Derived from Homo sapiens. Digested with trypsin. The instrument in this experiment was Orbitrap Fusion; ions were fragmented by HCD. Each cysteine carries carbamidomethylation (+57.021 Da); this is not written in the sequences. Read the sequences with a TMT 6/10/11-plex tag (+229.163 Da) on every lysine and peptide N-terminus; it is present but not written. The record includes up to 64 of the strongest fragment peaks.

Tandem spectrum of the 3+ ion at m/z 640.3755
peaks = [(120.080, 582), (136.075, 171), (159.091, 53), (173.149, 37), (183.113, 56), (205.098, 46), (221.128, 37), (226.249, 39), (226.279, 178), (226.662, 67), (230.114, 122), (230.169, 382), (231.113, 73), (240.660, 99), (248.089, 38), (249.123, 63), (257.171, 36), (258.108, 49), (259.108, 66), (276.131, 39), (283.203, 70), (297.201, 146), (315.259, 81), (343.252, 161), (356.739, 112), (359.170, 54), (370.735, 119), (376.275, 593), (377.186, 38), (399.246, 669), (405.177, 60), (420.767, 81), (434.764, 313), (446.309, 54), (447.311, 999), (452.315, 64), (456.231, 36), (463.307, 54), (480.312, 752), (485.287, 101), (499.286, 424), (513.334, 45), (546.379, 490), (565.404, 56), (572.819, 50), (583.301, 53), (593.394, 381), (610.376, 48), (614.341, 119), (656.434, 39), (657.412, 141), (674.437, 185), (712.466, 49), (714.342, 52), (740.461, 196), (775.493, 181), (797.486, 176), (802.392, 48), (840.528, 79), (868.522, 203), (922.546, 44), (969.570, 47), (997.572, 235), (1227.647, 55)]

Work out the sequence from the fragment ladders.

Precursor m/z 640.3755, charge 3+, neutral mass 1918.105 Da.

We read the y series from the C-terminus, starting from water plus a proton (19.018):
y1 376.275: +357.257 = K(+229.16)
y2 447.311: +71.036 = A
y3 546.379: +99.068 = V
y4 674.437: +128.058 = Q
y6 922.546: +248.109 = a gap, perhaps F + T
MH+ exceeds the last y ion by 996.57, corresponding to a stretch that the mass alone does not identify

We read the b series from the N-terminus, starting from a proton (1.007):
b1 343.252: +342.245 = L/I with the terminal +229.16
b2 480.312: +137.060 = H
b3 593.394: +113.082 = L/I
b4 740.461: +147.067 = F
b5 797.486: +57.025 = G
b6 868.522: +71.036 = A
b7 997.572: +129.050 = E

Together the steps give LHLFGAE[gap 248.109]QVAK, with each open stretch written as its mass. Leu and Ile weigh the same, so both are written L.

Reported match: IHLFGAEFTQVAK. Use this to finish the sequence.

248.109: FT, 248.116 by calculation
Total: 1918.108 Da calculated, 1918.105 Da from the precursor.

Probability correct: 0.99
Labelled peaks: 120.08 = F immonium | 205.10 = FG internal | 221.13 = FT-CO internal | 230.11 = TQ internal | 230.17 = intact tag | 231.11 = FT-H2O internal | 240.66 = b2^2+ | 249.12 = FT internal | 258.11 = GAE internal | 276.13 = FGA internal | 297.20 = b3^2+ | 315.26 = a1 | 343.25 = b1 | 370.74 = b4^2+ | 376.28 = y1 | 399.25 = b5^2+ | 405.18 = FGAE internal | 434.76 = b6^2+ | 447.31 = y2 | 452.32 = a2 | 480.31 = b2 | 499.29 = b7^2+ | 546.38 = y3 | 565.40 = a3 | 572.82 = b8^2+ | 593.39 = b3 | 614.34 = b9-H2O^2+ | 657.41 = y4-NH3 | 674.44 = y4 | 712.47 = a4 | 740.46 = b4 | 797.49 = b5 | 840.53 = a6 | 868.52 = b6 | 922.55 = y6 | 969.57 = a7 | 997.57 = b7